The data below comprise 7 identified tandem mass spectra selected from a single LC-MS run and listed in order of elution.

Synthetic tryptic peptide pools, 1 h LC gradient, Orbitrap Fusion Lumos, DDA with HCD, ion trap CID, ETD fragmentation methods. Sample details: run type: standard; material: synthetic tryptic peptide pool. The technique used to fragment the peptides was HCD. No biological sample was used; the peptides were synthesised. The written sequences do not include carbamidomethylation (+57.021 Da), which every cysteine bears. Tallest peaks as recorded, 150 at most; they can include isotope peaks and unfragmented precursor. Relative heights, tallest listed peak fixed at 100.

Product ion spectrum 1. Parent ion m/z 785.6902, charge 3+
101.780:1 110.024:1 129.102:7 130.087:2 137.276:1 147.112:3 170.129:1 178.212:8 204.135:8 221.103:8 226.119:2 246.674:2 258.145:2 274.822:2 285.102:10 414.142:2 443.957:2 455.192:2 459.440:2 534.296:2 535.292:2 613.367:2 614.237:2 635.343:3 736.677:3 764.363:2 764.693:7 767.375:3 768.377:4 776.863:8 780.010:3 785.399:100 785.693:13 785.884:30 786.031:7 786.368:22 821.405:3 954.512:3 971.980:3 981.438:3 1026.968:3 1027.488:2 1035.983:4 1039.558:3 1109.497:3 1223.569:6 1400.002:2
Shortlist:
- M[Oxidation]HEEAYNKLNQCWTTTQGK 0.99
Precursor error: +2.9 ppm; Backbone bonds with an ion: 12 of 18
Marked peaks:
* 129.102 = y1-H2O
* 130.087 = y1-NH3
* 147.112 = y1
* 204.135 = y2
* 221.103 = b2-CH4SO
* 285.102 = b2
* 414.142 = b3
* 534.296 = y5
* 614.237 = b5
* 635.343 = y6
* 736.677 = y18^3
* 764.363 = prec-CH4SO^3
* 780.010 = prec-NH3^3
* 785.693 = prec^3
* 786.031 = prec^3 13C
* 821.405 = y7
* 981.438 = y8
* 1026.968 = y17-H2O^2
* 1027.488 = y17-NH3^2
* 1035.983 = y17^2
* 1109.497 = y9
* 1223.569 = y10

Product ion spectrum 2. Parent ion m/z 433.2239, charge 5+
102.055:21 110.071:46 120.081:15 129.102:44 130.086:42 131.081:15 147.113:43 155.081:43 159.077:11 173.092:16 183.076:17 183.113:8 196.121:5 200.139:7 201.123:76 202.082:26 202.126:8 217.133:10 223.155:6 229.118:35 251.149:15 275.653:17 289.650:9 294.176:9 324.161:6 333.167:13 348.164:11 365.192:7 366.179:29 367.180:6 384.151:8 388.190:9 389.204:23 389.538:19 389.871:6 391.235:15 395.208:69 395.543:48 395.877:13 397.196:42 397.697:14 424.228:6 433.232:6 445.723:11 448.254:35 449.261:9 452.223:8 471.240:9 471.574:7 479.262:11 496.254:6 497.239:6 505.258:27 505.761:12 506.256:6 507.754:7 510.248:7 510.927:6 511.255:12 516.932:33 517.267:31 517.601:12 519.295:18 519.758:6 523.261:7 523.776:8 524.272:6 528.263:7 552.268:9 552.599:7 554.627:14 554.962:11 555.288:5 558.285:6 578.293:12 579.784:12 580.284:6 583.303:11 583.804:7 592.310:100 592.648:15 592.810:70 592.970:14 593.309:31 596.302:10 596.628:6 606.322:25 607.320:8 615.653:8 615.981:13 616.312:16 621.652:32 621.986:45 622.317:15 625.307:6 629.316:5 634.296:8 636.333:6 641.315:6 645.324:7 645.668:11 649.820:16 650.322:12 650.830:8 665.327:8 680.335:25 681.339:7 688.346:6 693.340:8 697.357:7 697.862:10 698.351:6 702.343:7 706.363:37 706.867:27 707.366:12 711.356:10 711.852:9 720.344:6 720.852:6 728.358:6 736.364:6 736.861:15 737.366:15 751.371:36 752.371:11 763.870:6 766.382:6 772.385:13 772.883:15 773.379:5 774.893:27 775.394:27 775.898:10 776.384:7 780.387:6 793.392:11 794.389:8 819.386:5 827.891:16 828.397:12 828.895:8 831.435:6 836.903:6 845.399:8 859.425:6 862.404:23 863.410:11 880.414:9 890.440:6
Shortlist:
- VEASNLHLDHRFHSAGPFK 0.99
Precursor error: +0.6 ppm; Backbone bonds with an ion: 16 of 18
Marked peaks:
* 102.055 = Imm-E
* 110.071 = Imm-H
* 120.081 = Imm-F
* 129.102 = y1-H2O
* 130.086 = y1-NH3
* 131.081 = internal AS-CO
* 147.113 = y1
* 155.081 = internal GP
* 159.077 = internal AS
* 196.121 = y3^2
* 201.123 = a2
* 202.082 = internal SN
* 202.126 = a2 13C
* 223.155 = internal LH-CO
* 229.118 = b2
* 251.149 = internal LH
* 294.176 = y2
* 365.192 = internal NLH
* 366.179 = internal HLD
* 367.180 = internal HLD 13C
* 391.235 = y3
* 395.208 = y10^3
* 395.543 = y10^3 13C
* 395.877 = y10^3 13C2
* 445.723 = y8^2
* 448.254 = y4
* 449.261 = y4 13C
* 452.223 = internal SNLH
* 471.240 = y12^3
* 471.574 = y12^3 13C
* 479.262 = internal LHLD
* 516.932 = y13^3
* 517.267 = y13^3 13C
* 517.601 = y13^3 13C2
* 519.295 = y5
* 523.776 = y9^2
* 524.272 = y9^2 13C
* 528.263 = internal RFHS
* 554.627 = y14^3
* 554.962 = y14^3 13C
* 555.288 = y14^3 13C2
* 578.293 = internal HRFH
* 583.303 = y10-H2O^2
* 583.804 = y10-H2O^2 13C
* 592.310 = y10^2
* 592.810 = y10^2 13C
* 593.309 = y10^2 13C2
* 596.302 = b6-H2O
* 606.322 = y6
* 607.320 = y6 13C
* 621.652 = y16^3
* 621.986 = y16^3 13C
* 622.317 = y16^3 13C2
* 641.315 = y11-NH3^2
* 645.324 = y17^3
* 645.668 = y17^3 13C
* 649.820 = y11^2
* 650.322 = y11^2 13C
* 650.830 = y11^2 13C2
* 688.346 = y18^3
* 697.357 = y12-H2O^2
* 697.862 = y12-NH3^2
* 706.363 = y12^2
* 706.867 = y12^2 13C
* 707.366 = y12^2 13C2
* 751.371 = b7
* 752.371 = b7 13C
* 766.382 = y13-NH3^2
* 774.893 = y13^2
* 775.394 = y13^2 13C
* 775.898 = y13^2 13C2
* 831.435 = y14^2
* 890.440 = y8

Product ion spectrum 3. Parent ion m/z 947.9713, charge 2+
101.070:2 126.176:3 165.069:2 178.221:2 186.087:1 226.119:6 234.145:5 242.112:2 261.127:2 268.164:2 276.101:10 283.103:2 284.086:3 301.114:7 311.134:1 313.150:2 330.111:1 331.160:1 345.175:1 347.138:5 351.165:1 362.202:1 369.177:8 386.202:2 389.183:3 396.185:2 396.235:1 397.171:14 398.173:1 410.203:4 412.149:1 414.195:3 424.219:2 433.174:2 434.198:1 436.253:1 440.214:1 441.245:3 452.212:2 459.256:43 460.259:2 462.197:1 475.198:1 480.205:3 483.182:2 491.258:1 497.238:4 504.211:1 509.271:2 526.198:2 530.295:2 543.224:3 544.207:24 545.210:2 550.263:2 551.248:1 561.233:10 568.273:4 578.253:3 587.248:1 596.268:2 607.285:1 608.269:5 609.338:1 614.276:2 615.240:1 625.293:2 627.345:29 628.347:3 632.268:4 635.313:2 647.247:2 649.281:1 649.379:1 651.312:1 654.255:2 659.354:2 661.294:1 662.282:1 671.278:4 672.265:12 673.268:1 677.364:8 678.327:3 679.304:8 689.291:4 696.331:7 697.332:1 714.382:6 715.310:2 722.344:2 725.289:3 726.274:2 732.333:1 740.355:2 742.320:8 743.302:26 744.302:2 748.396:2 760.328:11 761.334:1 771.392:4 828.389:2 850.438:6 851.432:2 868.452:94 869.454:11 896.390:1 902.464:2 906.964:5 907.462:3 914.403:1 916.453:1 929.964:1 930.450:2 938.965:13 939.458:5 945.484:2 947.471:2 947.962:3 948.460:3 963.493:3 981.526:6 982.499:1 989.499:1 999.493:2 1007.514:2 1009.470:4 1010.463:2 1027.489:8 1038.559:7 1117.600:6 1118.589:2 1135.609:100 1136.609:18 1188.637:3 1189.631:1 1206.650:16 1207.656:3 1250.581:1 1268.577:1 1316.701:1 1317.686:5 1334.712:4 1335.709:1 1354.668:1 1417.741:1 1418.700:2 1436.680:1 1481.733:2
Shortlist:
- QGDLM[Oxidation]QAPGLPGSPAPQSK 0.99
Precursor error: +1.4 ppm; Backbone bonds with an ion: 16 of 18
Marked peaks:
* 101.070 = a1
* 186.087 = b2
* 226.119 = internal PQ
* 234.145 = y2
* 242.112 = internal PGS
* 261.127 = internal LM[Oxidation]
* 268.164 = internal PGL
* 276.101 = internal M[Oxidation]Q
* 283.103 = b3-H2O
* 284.086 = b3-NH3
* 301.114 = b3
* 313.150 = internal PQS
* 345.175 = y3-NH3
* 347.138 = internal M[Oxidation]QA
* 362.202 = y3
* 386.202 = a4
* 389.183 = internal LM[Oxidation]Q
* 396.185 = b4-H2O
* 397.171 = b4-NH3
* 398.173 = b4-NH3 13C
* 410.203 = internal PGSPA
* 414.195 = b4
* 433.174 = internal GDLM[Oxidation]
* 441.245 = y4-H2O
* 459.256 = y4
* 460.259 = y4 13C
* 497.238 = b5-CH4SO
* 504.211 = internal DLM[Oxidation]Q
* 509.271 = internal PGLPGS
* 530.295 = y5
* 543.224 = b5-H2O
* 544.207 = b5-NH3
* 545.210 = b5-NH3 13C
* 561.233 = b5
* 609.338 = y6-H2O
* 625.293 = b6-CH4SO
* 627.345 = y6
* 628.347 = y6 13C
* 661.294 = a6
* 671.278 = b6-H2O
* 672.265 = b6-NH3
* 673.268 = b6-NH3 13C
* 689.291 = b6
* 696.331 = b7-CH4SO
* 697.332 = b7-CH4SO 13C
* 714.382 = y7
* 732.333 = a7
* 742.320 = b7-H2O
* 743.302 = b7-NH3
* 744.302 = b7-NH3 13C
* 760.328 = b7
* 761.334 = b7 13C
* 771.392 = y8
* 850.438 = y9-H2O
* 851.432 = y9-H2O 13C
* 868.452 = y9
* 869.454 = y9 13C
* 896.390 = b9-H2O
* 914.403 = b9
* 938.965 = prec-H2O^2
* 939.458 = prec-H2O^2 13C
* 947.962 = prec^2
* 948.460 = prec^2 13C
* 963.493 = b10-CH4SO
* 981.526 = y10
* 999.493 = a10
* 1009.470 = b10-H2O
* 1010.463 = b10-H2O 13C
* 1027.489 = b10
* 1038.559 = y11
* 1117.600 = y12-H2O
* 1118.589 = y12-NH3
* 1135.609 = y12
* 1136.609 = y12 13C
* 1188.637 = y13-H2O
* 1189.631 = y13-H2O 13C
* 1206.650 = y13
* 1207.656 = y13 13C
* 1250.581 = b13-H2O
* 1316.701 = y14-H2O
* 1317.686 = y14-NH3
* 1334.712 = y14
* 1335.709 = y14 13C
* 1417.741 = y15-CH4SO
* 1436.680 = b15
* 1481.733 = y15

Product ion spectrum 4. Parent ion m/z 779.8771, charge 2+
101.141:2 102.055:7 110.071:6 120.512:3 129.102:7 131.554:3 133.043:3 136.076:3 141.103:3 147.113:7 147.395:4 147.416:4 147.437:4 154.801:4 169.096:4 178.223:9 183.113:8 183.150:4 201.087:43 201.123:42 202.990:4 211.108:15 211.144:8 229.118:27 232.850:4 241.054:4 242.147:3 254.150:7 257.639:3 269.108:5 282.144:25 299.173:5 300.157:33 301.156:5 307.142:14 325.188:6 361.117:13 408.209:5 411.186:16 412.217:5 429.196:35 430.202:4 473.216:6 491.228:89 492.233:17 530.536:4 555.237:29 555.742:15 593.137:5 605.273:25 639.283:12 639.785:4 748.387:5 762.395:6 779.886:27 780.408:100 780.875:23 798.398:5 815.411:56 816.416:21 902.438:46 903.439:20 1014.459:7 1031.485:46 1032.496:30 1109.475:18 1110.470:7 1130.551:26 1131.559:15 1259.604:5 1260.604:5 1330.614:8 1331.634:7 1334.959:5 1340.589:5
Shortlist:
- EVAEVESPLNPSCK 0.99
Precursor error: +3.3 ppm; Backbone bonds with an ion: 10 of 13
Marked peaks:
* 102.055 = a1
* 129.102 = y1-H2O
* 133.043 = Imm-C(cam)
* 147.113 = y1
* 183.150 = internal PL-CO
* 201.087 = internal AE
* 201.123 = a2
* 211.108 = b2-H2O
* 211.144 = internal PL
* 229.118 = b2
* 282.144 = b3-H2O
* 300.157 = b3
* 301.156 = b3 13C
* 307.142 = y2
* 325.188 = internal PLN
* 408.209 = y7^2
* 411.186 = b4-H2O
* 412.217 = internal SPLN
* 429.196 = b4
* 430.202 = b4 13C
* 473.216 = y4-H2O
* 491.228 = y4
* 492.233 = y4 13C
* 605.273 = y5
* 815.411 = y7
* 816.416 = y7 13C
* 902.438 = y8
* 903.439 = y8 13C
* 1014.459 = y9-NH3
* 1031.485 = y9
* 1032.496 = y9 13C
* 1130.551 = y10
* 1131.559 = y10 13C
* 1259.604 = y11
* 1260.604 = y11 13C
* 1330.614 = y12
* 1331.634 = y12 13C

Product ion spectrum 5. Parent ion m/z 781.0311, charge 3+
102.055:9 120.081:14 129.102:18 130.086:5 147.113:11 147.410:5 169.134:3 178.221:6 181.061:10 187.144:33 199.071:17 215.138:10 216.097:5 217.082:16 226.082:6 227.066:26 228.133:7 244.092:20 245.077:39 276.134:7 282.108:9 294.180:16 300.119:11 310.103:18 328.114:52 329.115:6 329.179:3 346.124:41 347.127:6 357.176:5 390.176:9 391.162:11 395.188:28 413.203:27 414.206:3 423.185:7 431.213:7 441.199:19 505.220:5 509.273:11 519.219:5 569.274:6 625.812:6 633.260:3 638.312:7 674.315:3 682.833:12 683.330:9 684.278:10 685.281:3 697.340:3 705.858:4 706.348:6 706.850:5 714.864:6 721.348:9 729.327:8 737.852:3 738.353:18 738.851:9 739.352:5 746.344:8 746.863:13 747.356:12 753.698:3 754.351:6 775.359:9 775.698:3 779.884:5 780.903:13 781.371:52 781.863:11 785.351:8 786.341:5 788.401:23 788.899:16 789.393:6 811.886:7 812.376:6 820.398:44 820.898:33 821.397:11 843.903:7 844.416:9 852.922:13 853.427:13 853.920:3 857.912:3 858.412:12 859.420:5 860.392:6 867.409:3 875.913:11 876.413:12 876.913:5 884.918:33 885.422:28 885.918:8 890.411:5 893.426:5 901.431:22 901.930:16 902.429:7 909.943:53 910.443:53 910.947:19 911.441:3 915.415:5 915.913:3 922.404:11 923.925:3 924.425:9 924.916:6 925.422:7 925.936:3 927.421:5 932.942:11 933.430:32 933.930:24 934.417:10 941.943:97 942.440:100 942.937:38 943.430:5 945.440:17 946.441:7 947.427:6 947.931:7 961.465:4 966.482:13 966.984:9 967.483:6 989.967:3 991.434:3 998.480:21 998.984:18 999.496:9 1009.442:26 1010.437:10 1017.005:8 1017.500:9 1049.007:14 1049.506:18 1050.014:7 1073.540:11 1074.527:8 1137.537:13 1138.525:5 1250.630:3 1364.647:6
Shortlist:
- EDTINEFQNLKSHM[Oxidation]ENTFK 0.99
Precursor error: +1.0 ppm; Backbone bonds with an ion: 16 of 18
Marked peaks:
* 102.055 = a1
* 120.081 = Imm-F
* 129.102 = y1-H2O
* 130.086 = y1-NH3
* 147.113 = y1
* 187.144 = internal TI-CO
* 215.138 = internal TI
* 216.097 = internal NT
* 217.082 = a2
* 226.082 = internal NE-H2O
* 227.066 = b2-H2O
* 228.133 = internal IN
* 244.092 = internal NE
* 245.077 = b2
* 276.134 = internal FQ
* 294.180 = y2
* 328.114 = b3-H2O
* 329.115 = b3-H2O 13C
* 329.179 = internal TIN
* 346.124 = b3
* 347.127 = b3 13C
* 357.176 = internal INE
* 390.176 = internal FQN
* 391.162 = internal NEF
* 441.199 = b4-H2O
* 505.220 = y8^2
* 509.273 = y4
* 519.219 = internal NEFQ
* 569.274 = y9^2
* 625.812 = y10^2
* 638.312 = y5
* 674.315 = y11-NH3^2
* 682.833 = y11^2
* 683.330 = y11^2 13C
* 684.278 = b6-H2O
* 685.281 = b6-H2O 13C
* 714.864 = y12-CH4SO^2
* 721.348 = y6-CH4SO
* 737.852 = y12-H2O^2
* 738.353 = y12-NH3^2
* 738.851 = y12-NH3^2 13C
* 739.352 = y12-NH3^2 13C2
* 746.863 = y12^2
* 747.356 = y12^2 13C
* 775.359 = prec-NH3^3
* 775.698 = prec-NH3^3 13C
* 785.351 = y6
* 786.341 = y6 13C
* 788.401 = y13-CH4SO^2
* 788.899 = y13-CH4SO^2 13C
* 789.393 = y13-CH4SO^2 13C2
* 811.886 = y13-NH3^2
* 812.376 = y13-NH3^2 13C
* 820.398 = y13^2
* 820.898 = y13^2 13C
* 821.397 = y13^2 13C2
* 852.922 = y14-CH4SO^2
* 853.427 = y14-CH4SO^2 13C
* 853.920 = y14-CH4SO^2 13C2
* 858.412 = y7-CH4SO
* 859.420 = y7-CH4SO 13C
* 875.913 = y14-H2O^2
* 876.413 = y14-H2O^2 13C
* 876.913 = y14-H2O^2 13C2
* 884.918 = y14^2
* 885.422 = y14^2 13C
* 885.918 = y14^2 13C2
* 909.943 = y15-CH4SO^2
* 910.443 = y15-CH4SO^2 13C
* 910.947 = y15-CH4SO^2 13C2
* 911.441 = y15-CH4SO^2 13C3
* 922.404 = y7
* 932.942 = y15-H2O^2
* 933.430 = y15-NH3^2
* 933.930 = y15-NH3^2 13C
* 934.417 = y15-NH3^2 13C2
* 941.943 = y15^2
* 942.440 = y15^2 13C
* 942.937 = y15^2 13C2
* 943.430 = y15^2 13C3
* 945.440 = y8-CH4SO
* 946.441 = y8-CH4SO 13C
* 966.482 = y16-CH4SO^2
* 966.984 = y16-CH4SO^2 13C
* 967.483 = y16-CH4SO^2 13C2
* 989.967 = y16-NH3^2
* 991.434 = y8-H2O
* 998.480 = y16^2
* 998.984 = y16^2 13C
* 999.496 = y16^2 13C2
* 1009.442 = y8
* 1010.437 = y8 13C
* 1017.005 = y17-CH4SO^2
* 1017.500 = y17-CH4SO^2 13C
* 1049.007 = y17^2
* 1049.506 = y17^2 13C
* 1050.014 = y17^2 13C2
* 1073.540 = y9-CH4SO
* 1074.527 = y9-CH4SO 13C
* 1137.537 = y9
* 1138.525 = y9 13C
* 1250.630 = y10
* 1364.647 = y11

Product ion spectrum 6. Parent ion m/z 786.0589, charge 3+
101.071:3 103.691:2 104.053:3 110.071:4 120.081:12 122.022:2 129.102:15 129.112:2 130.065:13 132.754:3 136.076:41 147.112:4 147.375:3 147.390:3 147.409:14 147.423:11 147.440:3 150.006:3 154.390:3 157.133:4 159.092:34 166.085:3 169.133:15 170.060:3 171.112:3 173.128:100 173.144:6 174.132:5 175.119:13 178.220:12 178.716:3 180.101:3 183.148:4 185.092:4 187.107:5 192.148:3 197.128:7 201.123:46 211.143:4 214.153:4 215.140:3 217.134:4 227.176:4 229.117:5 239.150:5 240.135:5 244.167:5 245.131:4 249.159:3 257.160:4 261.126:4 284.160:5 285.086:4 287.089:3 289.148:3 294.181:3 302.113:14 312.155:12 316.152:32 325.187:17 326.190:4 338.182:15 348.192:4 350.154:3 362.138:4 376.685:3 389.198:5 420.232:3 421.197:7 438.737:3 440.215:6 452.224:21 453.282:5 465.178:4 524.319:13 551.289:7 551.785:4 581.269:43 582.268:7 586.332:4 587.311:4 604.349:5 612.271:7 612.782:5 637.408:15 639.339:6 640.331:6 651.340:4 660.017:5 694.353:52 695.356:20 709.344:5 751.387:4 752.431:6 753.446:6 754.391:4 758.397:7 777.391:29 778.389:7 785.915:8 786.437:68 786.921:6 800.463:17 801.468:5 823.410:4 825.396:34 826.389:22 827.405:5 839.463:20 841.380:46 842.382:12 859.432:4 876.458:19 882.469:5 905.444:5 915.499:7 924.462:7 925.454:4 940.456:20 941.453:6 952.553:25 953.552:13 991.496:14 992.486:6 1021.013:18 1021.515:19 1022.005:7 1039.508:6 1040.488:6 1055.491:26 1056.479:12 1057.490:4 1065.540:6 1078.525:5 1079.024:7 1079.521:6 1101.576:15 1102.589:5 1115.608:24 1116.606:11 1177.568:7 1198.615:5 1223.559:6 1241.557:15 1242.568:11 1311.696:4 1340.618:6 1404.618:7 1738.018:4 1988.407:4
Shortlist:
- SLDPVQKALYWDVM[Oxidation]LENYR 0.99
Precursor error: -0.9 ppm; Backbone bonds with an ion: 14 of 18
Marked peaks:
* 101.071 = Imm-Q
* 104.053 = Imm-M
* 129.112 = Imm-R
* 136.076 = Imm-Y
* 159.092 = Imm-W
* 169.133 = internal PV-CO
* 173.128 = a2
* 174.132 = a2 13C
* 175.119 = y1
* 197.128 = internal PV
* 201.123 = b2
* 229.117 = internal LD
* 257.160 = internal QK
* 261.126 = internal M[Oxidation]L
* 302.113 = internal WD
* 312.155 = internal DPV
* 316.152 = b3
* 325.187 = internal PVQ
* 326.190 = internal PVQ 13C
* 338.182 = y2
* 348.192 = internal ALY
* 350.154 = internal YW
* 362.138 = internal DVM[Oxidation]
* 389.198 = y6-CH4SO^2
* 420.232 = b8^2
* 421.197 = y6^2
* 440.215 = internal DPVQ
* 452.224 = y3
* 453.282 = internal PVQK
* 465.178 = internal YWD
* 524.319 = internal PVQKA
* 581.269 = y4
* 582.268 = y4 13C
* 612.271 = y9-H2O^2
* 612.782 = y9-H2O^2 13C
* 637.408 = internal PVQKAL
* 640.331 = b6
* 651.340 = b11^2
* 694.353 = y5
* 695.356 = y5 13C
* 758.397 = b13^2
* 777.391 = y6-CH4SO
* 778.389 = y6-CH4SO 13C
* 839.463 = b8
* 841.380 = y6
* 842.382 = y6 13C
* 876.458 = y7-CH4SO
* 940.456 = y7
* 941.453 = y7 13C
* 952.553 = b9
* 953.552 = b9 13C
* 991.496 = y8-CH4SO
* 992.486 = y8-CH4SO 13C
* 1021.013 = y16^2
* 1021.515 = y16^2 13C
* 1022.005 = y16^2 13C2
* 1055.491 = y8
* 1056.479 = y8 13C
* 1057.490 = y8 13C2
* 1078.525 = y17^2
* 1079.024 = y17^2 13C
* 1079.521 = y17^2 13C2
* 1115.608 = b10
* 1116.606 = b10 13C
* 1177.568 = y9-CH4SO
* 1223.559 = y9-H2O
* 1241.557 = y9
* 1242.568 = y9 13C
* 1340.618 = y10-CH4SO
* 1404.618 = y10

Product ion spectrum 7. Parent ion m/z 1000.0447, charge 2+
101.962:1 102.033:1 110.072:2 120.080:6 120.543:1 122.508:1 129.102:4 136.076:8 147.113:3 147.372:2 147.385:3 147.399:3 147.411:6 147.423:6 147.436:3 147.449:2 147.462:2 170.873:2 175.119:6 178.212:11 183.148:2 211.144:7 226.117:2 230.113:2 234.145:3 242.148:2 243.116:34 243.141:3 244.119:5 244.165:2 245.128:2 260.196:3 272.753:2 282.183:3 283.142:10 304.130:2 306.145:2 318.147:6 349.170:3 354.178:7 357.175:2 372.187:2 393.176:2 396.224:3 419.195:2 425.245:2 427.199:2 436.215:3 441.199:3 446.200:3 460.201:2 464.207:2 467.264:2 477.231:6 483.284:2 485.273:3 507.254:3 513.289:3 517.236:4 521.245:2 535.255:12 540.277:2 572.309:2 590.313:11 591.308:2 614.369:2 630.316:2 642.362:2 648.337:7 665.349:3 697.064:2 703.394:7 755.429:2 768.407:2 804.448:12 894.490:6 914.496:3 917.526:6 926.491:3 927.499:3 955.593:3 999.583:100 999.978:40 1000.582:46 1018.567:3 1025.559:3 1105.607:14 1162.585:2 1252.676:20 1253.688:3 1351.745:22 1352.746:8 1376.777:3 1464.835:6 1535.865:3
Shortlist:
- AAYSAAIVFSTLTLLQDSK 0.99
Precursor error: +3.7 ppm; Backbone bonds with an ion: 16 of 18
Marked peaks:
* 120.080 = Imm-F
* 129.102 = y1-H2O
* 136.076 = Imm-Y
* 147.113 = y1
* 230.113 = internal SAA
* 234.145 = y2
* 242.148 = internal LQ
* 306.145 = b3
* 349.170 = y3
* 357.175 = internal LQD
* 393.176 = b4
* 436.215 = a5
* 446.200 = b5-H2O
* 460.201 = y4-NH3
* 464.207 = b5
* 477.231 = y4
* 507.254 = a6
* 517.236 = b6-H2O
* 535.255 = b6
* 572.309 = y5-H2O
* 590.313 = y5
* 591.308 = y5 13C
* 630.316 = b7-H2O
* 648.337 = b7
* 703.394 = y6
* 804.448 = y7
* 917.526 = y8
* 1018.567 = y9
* 1105.607 = y10
* 1252.676 = y11
* 1253.688 = y11 13C
* 1351.745 = y12
* 1352.746 = y12 13C
* 1464.835 = y13
* 1535.865 = y14